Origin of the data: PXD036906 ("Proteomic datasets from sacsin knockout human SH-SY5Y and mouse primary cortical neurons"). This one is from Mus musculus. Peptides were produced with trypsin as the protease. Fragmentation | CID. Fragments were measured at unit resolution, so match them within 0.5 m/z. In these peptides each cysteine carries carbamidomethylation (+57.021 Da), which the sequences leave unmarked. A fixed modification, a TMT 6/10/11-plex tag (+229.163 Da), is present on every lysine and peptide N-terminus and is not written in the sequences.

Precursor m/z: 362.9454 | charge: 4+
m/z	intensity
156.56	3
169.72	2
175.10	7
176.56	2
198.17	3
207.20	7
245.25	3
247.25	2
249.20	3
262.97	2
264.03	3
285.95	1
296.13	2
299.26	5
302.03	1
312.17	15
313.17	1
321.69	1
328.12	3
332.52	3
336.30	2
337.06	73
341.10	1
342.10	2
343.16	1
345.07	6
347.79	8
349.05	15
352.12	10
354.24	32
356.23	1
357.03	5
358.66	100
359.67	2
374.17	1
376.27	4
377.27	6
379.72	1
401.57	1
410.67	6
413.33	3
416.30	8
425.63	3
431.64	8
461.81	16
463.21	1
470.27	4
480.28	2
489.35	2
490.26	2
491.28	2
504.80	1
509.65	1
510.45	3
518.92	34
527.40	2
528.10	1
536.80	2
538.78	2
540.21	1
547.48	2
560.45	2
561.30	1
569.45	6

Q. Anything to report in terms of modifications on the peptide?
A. No, nothing to report.

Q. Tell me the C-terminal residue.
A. That is arginine (R).

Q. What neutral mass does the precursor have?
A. Neutral mass: 1447.752 Da; formula: (m/z − 1.00728) × 4.

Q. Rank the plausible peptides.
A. FYRPENTHR, probability 0.99

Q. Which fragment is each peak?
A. y1 = 175.10, y2 = 312.17, y3 = 413.33, b3^2 = 349.05, b5^2 = 461.81, b6^2 = 518.92, b7^2 = 569.45, parent-18^4 = 358.66

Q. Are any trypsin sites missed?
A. None.